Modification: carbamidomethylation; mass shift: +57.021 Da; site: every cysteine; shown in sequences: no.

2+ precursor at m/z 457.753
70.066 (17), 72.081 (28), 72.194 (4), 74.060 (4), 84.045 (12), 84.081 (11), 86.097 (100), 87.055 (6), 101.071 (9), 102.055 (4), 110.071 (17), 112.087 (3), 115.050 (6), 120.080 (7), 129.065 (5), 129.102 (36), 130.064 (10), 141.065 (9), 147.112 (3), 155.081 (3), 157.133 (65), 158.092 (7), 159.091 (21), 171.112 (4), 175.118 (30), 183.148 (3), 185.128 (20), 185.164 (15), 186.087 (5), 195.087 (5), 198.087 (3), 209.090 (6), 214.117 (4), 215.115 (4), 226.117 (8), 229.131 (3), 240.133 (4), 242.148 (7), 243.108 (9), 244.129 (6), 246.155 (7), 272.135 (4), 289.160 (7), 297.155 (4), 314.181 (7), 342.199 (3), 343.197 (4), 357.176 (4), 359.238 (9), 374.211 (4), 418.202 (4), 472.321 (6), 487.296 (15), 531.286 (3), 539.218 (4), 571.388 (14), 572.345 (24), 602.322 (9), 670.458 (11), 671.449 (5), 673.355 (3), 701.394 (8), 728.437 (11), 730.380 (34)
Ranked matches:
1) ALGADLQAR - 99%
Modifications: none
Formula: C38H67N13O13
Monoisotopic mass: 913.4981 Da
Protein: Uncharacterized protein (NITMOv2_2317, A0A0K2GDP4)
Location: 35-43
Residues the ladder does not order: A1-L2
Ions assigned:
70.066 17 ?
72.081 28 ?
72.194 4 ?
74.060 4 ?
84.045 12 immonium Q-NH3
84.081 11 ?
86.097 100 immonium L/I
87.055 6 ?
101.071 9 immonium Q
102.055 4 ?
110.071 17 ?
112.087 3 immonium R-NH3
115.050 6 ?
120.080 7 ?
129.065 5 int GA
129.102 36 ?
130.064 10 ?
141.065 9 ?
147.112 3 ?
155.081 3 ?
157.133 65 a2
158.092 7 y1-NH3
159.091 21 ?
171.112 4 int LG
175.118 30 y1
183.148 3 ?
185.128 20 b2
185.164 15 ?
186.087 5 ?
195.087 5 ?
198.087 3 ?
209.090 6 ?
214.117 4 ?
215.115 4 ?
226.117 8 ?
229.131 3 y2-NH3
240.133 4 ?
242.148 7 b3
243.108 9 ?
244.129 6 ?
246.155 7 y2
272.135 4 ?
289.160 7 ?
297.155 4 ?
314.181 7 ?
342.199 3 ?
343.197 4 ?
357.176 4 int DLQ
359.238 9 ?
374.211 4 y3
418.202 4 ?
472.321 6 ?
487.296 15 y4
531.286 3 ?
539.218 4 ?
571.388 14 ?
572.345 24 ?
602.322 9 y5
670.458 11 ?
671.449 5 ?
673.355 3 y6
701.394 8 ?
728.437 11 ?
730.380 34 y7
Likely co-fragmented peptide: GGAGVNVLAR [z=2] - b2 (115.05), b3 (186.09), b4 (243.11), y3 (359.24), y5 (572.35), y7 (728.44)

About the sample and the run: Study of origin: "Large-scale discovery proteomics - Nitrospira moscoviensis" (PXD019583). The sample was obtained from Nitrospira moscoviensis. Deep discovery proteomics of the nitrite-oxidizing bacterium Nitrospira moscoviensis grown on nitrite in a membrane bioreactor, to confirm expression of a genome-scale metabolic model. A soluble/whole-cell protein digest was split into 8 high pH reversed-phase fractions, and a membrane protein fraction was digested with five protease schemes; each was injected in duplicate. The sample: run type: fraction series; strain: M-1; genome: NZ_CP011801.1; material: cells; medium: NOB mineral salts medium with nitrite; setting: membrane bioreactor, steady state; extract: soluble protein fraction, high pH reversed-phase fractionated; fraction: high pH fraction 3. Enzyme used for proteolysis: trypsin. Mass spectrometer: Q Exactive.